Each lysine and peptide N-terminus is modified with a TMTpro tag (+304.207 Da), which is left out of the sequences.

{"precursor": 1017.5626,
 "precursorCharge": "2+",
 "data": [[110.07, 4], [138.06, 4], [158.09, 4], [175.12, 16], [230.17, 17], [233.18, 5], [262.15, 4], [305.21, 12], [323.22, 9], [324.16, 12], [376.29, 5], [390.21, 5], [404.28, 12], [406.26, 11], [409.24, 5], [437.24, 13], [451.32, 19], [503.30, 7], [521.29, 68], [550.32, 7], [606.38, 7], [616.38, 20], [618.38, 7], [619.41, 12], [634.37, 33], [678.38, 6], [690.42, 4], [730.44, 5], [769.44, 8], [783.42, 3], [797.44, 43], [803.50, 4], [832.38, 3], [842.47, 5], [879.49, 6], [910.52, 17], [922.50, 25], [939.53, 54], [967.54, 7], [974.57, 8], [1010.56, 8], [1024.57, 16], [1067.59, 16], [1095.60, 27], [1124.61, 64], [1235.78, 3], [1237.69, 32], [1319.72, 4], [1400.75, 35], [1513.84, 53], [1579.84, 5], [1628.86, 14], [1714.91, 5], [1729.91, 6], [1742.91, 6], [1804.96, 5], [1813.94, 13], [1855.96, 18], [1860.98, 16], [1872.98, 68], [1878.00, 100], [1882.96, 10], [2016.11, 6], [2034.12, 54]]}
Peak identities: y1 +R = 175.12, y2 +S = 262.15, y3 +Q = 390.21, y4 +L = 503.30, y5 +I = 616.38, y7 +PE = 842.47, y8 +P = 939.53, y9 +A = 1010.56, y10 +G = 1067.59, y11 +G = 1124.61, y12 +I = 1237.69, y13 +Y = 1400.75, y14 +I = 1513.84, y15 +D = 1628.86, b1 +T = 406.26, b2 +D = 521.29, b3 +I = 634.37, b4 +Y = 797.44, b5 +I = 910.52, b6 +G = 967.54, b7 +G = 1024.57, b8 +A = 1095.60, y1-NH3 = 158.09, y8-NH3 = 922.50, a3 = 606.38, a4 = 769.44, parent = 2034.12, int PPE = 324.16, int PPEI = 437.24, int PPEIL = 550.32, int PPEILQ = 678.38, tag ion = 305.21
Suggested sequence: TDIYIGGAPPEILQSR
Assignment confidence: 99%
Elemental formula: C85[13C]7H149N21[15N]2O28; Calculated mass: 2033.1118 Da; Share of listed intensity explained: 64%; Protein match: Laminin subunit alpha-4 (LAMA4, Q16363); Measured neutral mass: 2033.111 Da; Specificity: one end was not made by the enzyme

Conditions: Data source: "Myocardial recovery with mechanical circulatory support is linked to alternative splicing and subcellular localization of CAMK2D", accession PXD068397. The sample comes from Homo sapiens. Proteolysis: trypsin. The instrument was Q Exactive HF-X. Fragment m/z values are singly charged equivalents where a charge could be assigned, and as recorded otherwise.